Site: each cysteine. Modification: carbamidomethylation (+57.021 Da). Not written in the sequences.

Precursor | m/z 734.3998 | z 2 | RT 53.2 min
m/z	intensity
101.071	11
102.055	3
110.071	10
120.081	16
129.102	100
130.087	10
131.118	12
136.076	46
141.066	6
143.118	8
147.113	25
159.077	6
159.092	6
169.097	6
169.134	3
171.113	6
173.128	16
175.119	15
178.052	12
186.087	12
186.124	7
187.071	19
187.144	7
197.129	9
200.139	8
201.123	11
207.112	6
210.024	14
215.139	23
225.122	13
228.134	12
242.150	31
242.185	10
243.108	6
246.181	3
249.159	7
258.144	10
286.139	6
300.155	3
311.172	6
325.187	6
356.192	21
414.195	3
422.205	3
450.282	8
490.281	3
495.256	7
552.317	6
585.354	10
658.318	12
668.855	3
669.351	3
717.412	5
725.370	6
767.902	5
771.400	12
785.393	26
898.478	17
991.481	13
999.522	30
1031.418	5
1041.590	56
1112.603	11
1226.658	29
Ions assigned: y1 +R at 175.119; y3 +FK at 450.282; y6 +GYD at 785.393; y7 +I at 898.478; y8 +T at 999.522; y9 +L at 1112.603; y10 +N at 1226.658; b2 +IQ at 242.150; b3 +N at 356.192; y11-H2O^2 at 668.855; y11-NH3^2 at 669.351; b2-NH3 at 225.122; b5-H2O at 552.317; imm Q at 101.071; imm F at 120.081; imm Y at 136.076
Best match: IQNLTIGYDFKR
Confidence in the match: secure
Molecular formula: C67H106N18O19; Monoisotopic mass: 1466.7882 Da; Bond coverage: 7 of 11; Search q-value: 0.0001; Observed mass: 1466.785 Da

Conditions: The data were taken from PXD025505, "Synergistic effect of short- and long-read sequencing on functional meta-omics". Sample details: organism: human gut metagenome; material: feces; clinical group: healthy; extract: protein fraction from sequential DNA/RNA/protein extraction, in-gel tryptic digest. Proteins were proteolysed with trypsin. Acquisition instrument: Q Exactive HF.